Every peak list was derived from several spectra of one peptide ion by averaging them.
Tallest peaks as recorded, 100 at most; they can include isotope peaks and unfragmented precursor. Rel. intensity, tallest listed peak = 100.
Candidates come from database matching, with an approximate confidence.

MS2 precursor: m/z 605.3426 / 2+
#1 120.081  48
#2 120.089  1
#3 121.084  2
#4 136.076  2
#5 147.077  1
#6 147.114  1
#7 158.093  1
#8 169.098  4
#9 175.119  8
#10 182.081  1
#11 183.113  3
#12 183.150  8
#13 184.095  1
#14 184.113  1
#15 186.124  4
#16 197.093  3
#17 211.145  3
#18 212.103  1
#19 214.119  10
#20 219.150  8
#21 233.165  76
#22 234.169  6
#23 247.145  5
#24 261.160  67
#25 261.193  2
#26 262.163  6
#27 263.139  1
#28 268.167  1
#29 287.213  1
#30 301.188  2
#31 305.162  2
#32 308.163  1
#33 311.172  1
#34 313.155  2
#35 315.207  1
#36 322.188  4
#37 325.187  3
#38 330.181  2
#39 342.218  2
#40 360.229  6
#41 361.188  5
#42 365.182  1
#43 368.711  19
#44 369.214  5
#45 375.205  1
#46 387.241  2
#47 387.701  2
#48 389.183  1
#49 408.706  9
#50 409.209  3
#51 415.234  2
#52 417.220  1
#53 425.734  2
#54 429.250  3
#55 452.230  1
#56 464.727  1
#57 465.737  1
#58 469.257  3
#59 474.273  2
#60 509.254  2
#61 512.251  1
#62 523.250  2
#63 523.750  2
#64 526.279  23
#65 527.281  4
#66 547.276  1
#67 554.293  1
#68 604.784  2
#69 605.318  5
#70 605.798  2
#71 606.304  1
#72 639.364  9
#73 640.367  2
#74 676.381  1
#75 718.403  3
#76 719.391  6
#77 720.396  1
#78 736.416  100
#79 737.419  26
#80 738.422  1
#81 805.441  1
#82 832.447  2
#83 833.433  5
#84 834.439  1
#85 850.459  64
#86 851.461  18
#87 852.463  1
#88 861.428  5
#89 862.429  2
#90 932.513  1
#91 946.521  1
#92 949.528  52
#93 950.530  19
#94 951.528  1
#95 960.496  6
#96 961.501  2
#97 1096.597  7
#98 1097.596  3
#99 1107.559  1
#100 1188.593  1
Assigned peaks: 175.12 is y1; 322.19 is y2; 469.26 is y3; 526.28 is y4; 639.36 is y5; 736.42 is y6; 368.71 is y6++; 850.46 is y7; 425.73 is y7++; 949.53 is y8; 1096.60 is y9; 261.16 is b2; 360.23 is b3; 474.27 is b4; 158.09 is y1-NH3; 305.16 is y2-NH3; 452.23 is y3-NH3; 509.25 is y4-NH3; 719.39 is y6-NH3; 833.43 is y7-NH3; 417.22 is y7-NH3++; 342.22 is b3-H2O; 554.29 is b5-NH3; 233.17 is a2; 183.15 is internal PI-CO; 184.11 is internal NP-CO; 186.12 is internal VN-CO; 211.15 is internal PI; 212.10 is internal NP; 214.12 is internal VN; 219.15 is internal FV-CO; 247.15 is internal FV; 268.17 is internal PIG; 311.17 is internal VNP; 325.19 is internal NPI; 361.19 is internal FVN; 415.23 is internal PIGF; 120.08 is Imm-F; 121.08 is Imm-F M+1; 234.17 is a2 M+1; 262.16 is b2 M+1; 369.21 is y6++ M+1; 527.28 is y4 M+1; 640.37 is y5 M+1; 720.40 is y6-NH3 M+1; 737.42 is y6 M+1; 738.42 is y6 M+2; 834.44 is y7-NH3 M+1; 851.46 is y7 M+1; 852.46 is y7 M+2; 950.53 is y8 M+1; 951.53 is y8 M+2; 1097.60 is y9 M+1
Peptide: LFVNPIGFFR
ID confidence: 99%
Competing matches: none found
Modified residues: none
Formula: C61H88N14O12
Intensity explained: 87%
Backbone bonds with an ion: 9 of 9

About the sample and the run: The sample material stems from Escherichia coli. The spectra were recorded with HCD fragmentation.